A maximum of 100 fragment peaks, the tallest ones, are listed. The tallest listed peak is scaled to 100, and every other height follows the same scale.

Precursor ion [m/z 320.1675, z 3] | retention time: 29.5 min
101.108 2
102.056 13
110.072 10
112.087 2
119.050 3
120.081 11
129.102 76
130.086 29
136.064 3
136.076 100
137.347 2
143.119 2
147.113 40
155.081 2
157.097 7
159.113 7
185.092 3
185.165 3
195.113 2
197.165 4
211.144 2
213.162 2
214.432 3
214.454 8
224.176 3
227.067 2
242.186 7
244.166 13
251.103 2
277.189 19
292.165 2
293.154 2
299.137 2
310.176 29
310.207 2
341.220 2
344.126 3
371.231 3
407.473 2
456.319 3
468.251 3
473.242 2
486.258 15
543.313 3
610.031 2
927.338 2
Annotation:
  136.08 imm. Y
  129.10 y1-H2O
  147.11 y1
  130.09 y1-NH3
  310.18 y2
  486.26 b4
  102.06 imm. E
  242.19 b2
  371.23 b3
  224.18 b2-H2O
  468.25 b4-H2O
  293.15 y2-NH3
  473.24 y3
  101.11 a1
  292.17 y2-H2O
Top candidate: KLEDYYK (secure, 98%)
Modified residues: none
Formula: C45H67N9O14
Monoisotopic mass: 957.4807 Da
Matched intensity: 71%
Bonds covered: 5 of 6
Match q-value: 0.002
Precursor neutral mass: 957.481 Da

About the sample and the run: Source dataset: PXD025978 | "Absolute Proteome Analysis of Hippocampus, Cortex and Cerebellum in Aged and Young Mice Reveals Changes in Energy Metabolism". In terms of species, the sample is from Mus musculus. Recorded for this sample: strain: C57BL/10J; extract: SDS lysate, MED FASP LysC and trypsin digest. Proteolysis: trypsin. Mass spectrometer Q Exactive HF, fragmentation HCD.